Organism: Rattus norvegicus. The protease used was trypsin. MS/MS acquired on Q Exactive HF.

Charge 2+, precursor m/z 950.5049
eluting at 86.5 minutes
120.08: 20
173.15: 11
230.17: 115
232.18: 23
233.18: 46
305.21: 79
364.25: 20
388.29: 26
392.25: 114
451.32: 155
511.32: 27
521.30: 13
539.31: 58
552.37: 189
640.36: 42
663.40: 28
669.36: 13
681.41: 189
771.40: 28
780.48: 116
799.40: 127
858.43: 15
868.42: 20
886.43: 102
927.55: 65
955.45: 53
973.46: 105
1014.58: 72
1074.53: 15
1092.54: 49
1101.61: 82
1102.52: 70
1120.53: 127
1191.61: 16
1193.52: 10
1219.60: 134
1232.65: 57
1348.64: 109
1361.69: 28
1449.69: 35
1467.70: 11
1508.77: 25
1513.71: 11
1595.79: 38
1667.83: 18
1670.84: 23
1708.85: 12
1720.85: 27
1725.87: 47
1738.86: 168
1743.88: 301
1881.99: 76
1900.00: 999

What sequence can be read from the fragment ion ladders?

The 2+ precursor at m/z 950.5049 corresponds to a neutral mass of 1898.995 Da.

Here is the y series, read from the C-terminus and starting from water plus a proton (19.018):
y1 451.32: +432.30 = K(+304.21)
y2 552.37: +101.05 = T
y3 681.41: +129.04 = E
y4 780.48: +99.07 = V
y5 927.55: +147.07 = F
y6 1014.58: +87.03 = S
y7 1101.61: +87.03 = S
y8 1232.65: +131.04 = M
y9 1361.69: +129.04 = E
y10 1508.77: +147.08 = F
From the end of the y ladder to the whole peptide (MH+): 391.23 = S with the terminal +304.21

b series read N-terminus first; origin at a proton (1.007):
b1 392.25: +391.24 = S with the terminal +304.21
b2 539.31: +147.06 = F
b4 799.40: +260.09 = a gap that may be E + M (this step gives no order)
b5 886.43: +87.03 = S
b6 973.46: +87.03 = S
b7 1120.53: +147.07 = F
b8 1219.60: +99.07 = V
b9 1348.64: +129.04 = E
b10 1449.69: +101.05 = T
The last b ion falls 432.30 short of MH+ minus water, which corresponds to K(+304.21)

The matched peptide reads (+304.21)-SFEMSSFVETK(+304.21) and has a calculated mass of 1898.994 Da.

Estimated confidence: confident, 99%
Peak assignments:
| m/z | ion |
|---|---|
| 120.08 | imm F |
| 305.21 | cleaved tag |
| 364.25 | a1 |
| 392.25 | b1 |
| 451.32 | y1 |
| 511.32 | a2 |
| 521.30 | b2-H2O |
| 539.31 | b2 |
| 552.37 | y2 |
| 640.36 | a3 |
| 663.40 | y3-H2O |
| 681.41 | y3 |
| 771.40 | a4 |
| 780.48 | y4 |
| 799.40 | b4 |
| 858.43 | a5 |
| 868.42 | b5-H2O |
| 886.43 | b5 |
| 927.55 | y5 |
| 955.45 | b6-H2O |
| 973.46 | b6 |
| 1014.58 | y6 |
| 1092.54 | a7 |
| 1101.61 | y7 |
| 1102.52 | b7-H2O |
| 1120.53 | b7 |
| 1191.61 | a8 |
| 1219.60 | b8 |
| 1232.65 | y8 |
| 1348.64 | b9 |
| 1361.69 | y9 |
| 1449.69 | b10 |
| 1508.77 | y10 |
| 1900.00 | precursor |